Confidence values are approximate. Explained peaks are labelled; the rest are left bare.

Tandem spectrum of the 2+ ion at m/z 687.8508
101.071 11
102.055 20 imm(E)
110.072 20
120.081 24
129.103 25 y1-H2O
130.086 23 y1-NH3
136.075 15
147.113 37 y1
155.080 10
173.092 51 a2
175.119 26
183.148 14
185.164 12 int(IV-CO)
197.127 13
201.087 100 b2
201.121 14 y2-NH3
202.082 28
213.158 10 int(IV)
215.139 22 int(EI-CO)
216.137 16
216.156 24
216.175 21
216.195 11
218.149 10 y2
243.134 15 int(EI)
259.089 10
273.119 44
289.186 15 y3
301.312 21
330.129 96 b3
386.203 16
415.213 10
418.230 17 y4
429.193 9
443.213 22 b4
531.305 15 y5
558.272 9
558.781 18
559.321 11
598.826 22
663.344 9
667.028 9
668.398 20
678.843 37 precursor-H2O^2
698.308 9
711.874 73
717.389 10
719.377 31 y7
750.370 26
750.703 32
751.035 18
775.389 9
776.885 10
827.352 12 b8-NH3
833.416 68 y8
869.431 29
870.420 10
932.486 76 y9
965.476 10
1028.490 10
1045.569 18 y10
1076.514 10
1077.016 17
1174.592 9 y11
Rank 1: AEEIVNGMIEAAK
Posterior probability: 0.99
Modified residues: none | Formula: C58H99N15O21S | Error: +0.7 ppm | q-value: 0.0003

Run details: Sample species: Mus musculus. Recorded for this sample: strain: C57BL/10J; extract: SDS lysate, MED FASP LysC and trypsin digest. The digestion used trypsin. Recorded with HCD fragmentation (instrument: Q Exactive HF).